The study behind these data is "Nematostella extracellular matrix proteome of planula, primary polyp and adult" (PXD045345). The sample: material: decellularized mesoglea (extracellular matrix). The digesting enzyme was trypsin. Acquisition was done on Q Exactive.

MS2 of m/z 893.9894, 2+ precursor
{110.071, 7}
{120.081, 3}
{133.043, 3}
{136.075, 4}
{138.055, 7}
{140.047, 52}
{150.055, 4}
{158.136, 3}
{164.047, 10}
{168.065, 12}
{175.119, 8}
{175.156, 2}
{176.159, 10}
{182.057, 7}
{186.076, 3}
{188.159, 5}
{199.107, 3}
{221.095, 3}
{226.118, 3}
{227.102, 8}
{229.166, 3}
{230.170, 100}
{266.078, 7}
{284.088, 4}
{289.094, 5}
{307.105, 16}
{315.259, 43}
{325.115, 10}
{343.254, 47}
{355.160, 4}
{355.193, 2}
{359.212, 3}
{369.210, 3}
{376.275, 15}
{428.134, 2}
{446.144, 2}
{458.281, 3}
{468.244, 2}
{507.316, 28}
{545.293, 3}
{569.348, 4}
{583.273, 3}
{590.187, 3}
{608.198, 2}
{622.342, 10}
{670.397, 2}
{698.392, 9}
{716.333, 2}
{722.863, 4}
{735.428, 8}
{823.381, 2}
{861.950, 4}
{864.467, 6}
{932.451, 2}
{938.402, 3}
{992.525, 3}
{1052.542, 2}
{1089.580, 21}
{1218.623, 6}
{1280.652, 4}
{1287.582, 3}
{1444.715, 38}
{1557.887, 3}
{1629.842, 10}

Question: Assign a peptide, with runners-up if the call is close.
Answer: [+229.1629]-IPEEPQELDMK[+229.1629]
Posterior probability: 99%
Other candidates: n/a

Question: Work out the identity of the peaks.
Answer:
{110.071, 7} ?
{120.081, 3} ?
{133.043, 3} ?
{136.075, 4} ?
{138.055, 7} ?
{140.047, 52} ?
{150.055, 4} ?
{158.136, 3} ?
{164.047, 10} ?
{168.065, 12} ?
{175.119, 8} ?
{175.156, 2} ?
{176.159, 10} ?
{182.057, 7} ?
{186.076, 3} ?
{188.159, 5} ?
{199.107, 3} int. PE-CO
{221.095, 3} ?
{226.118, 3} int. PQ
{227.102, 8} int. PE
{229.166, 3} ?
{230.170, 100} cleaved tag
{266.078, 7} ?
{284.088, 4} ?
{289.094, 5} ?
{307.105, 16} ?
{315.259, 43} a1
{325.115, 10} ?
{343.254, 47} b1
{355.160, 4} int. EPQ
{355.193, 2} ?
{359.212, 3} ?
{369.210, 3} ?
{376.275, 15} y1
{428.134, 2} ?
{446.144, 2} ?
{458.281, 3} ?
{468.244, 2} int. PQEL
{507.316, 28} y2
{545.293, 3} y7(2+)
{569.348, 4} b3
{583.273, 3} int. PQELD
{590.187, 3} ?
{608.198, 2} ?
{622.342, 10} y3
{670.397, 2} a4
{698.392, 9} b4
{716.333, 2} ?
{722.863, 4} y10(2+)
{735.428, 8} y4
{823.381, 2} ?
{861.950, 4} ?
{864.467, 6} y5
{932.451, 2} ?
{938.402, 3} ?
{992.525, 3} y6
{1052.542, 2} b7
{1089.580, 21} y7
{1218.623, 6} y8
{1280.652, 4} b9
{1287.582, 3} ?
{1444.715, 38} y10
{1557.887, 3} ?
{1629.842, 10} ?

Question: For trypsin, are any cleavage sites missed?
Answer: Zero.